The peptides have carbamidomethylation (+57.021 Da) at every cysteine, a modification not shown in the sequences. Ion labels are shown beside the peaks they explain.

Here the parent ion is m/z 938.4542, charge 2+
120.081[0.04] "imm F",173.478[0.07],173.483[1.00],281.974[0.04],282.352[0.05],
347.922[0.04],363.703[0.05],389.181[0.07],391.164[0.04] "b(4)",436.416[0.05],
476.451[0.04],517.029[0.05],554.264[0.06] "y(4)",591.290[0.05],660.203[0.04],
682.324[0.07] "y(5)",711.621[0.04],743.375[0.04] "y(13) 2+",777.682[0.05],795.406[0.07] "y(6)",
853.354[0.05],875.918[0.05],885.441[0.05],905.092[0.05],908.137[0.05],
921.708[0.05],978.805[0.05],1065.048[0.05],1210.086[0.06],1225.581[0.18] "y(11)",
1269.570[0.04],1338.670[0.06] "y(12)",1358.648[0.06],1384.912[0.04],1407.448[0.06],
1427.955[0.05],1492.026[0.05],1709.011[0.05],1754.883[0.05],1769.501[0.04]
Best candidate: MSATFIGNSTAIQEMFK
Reliability: 90%
Runners-up: none
PTMs: none; Calculated mass: 1874.8907 Da; Precursor mass error: +1.7 ppm; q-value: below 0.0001; From protein: Tubulin beta-1/beta-2 chain (TUBB1, P04690); Location: 363-379; Organism: Chlamydomonas reinhardtii

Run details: The sample derives from Chlamydomonas reinhardtii. Sample conditions: material: soluble secretome of mating gametes; extract: SDS-PAGE gel slice, tryptic digest. Proteins were proteolysed with trypsin. Instrument: Orbitrap Fusion; fragmentation: HCD.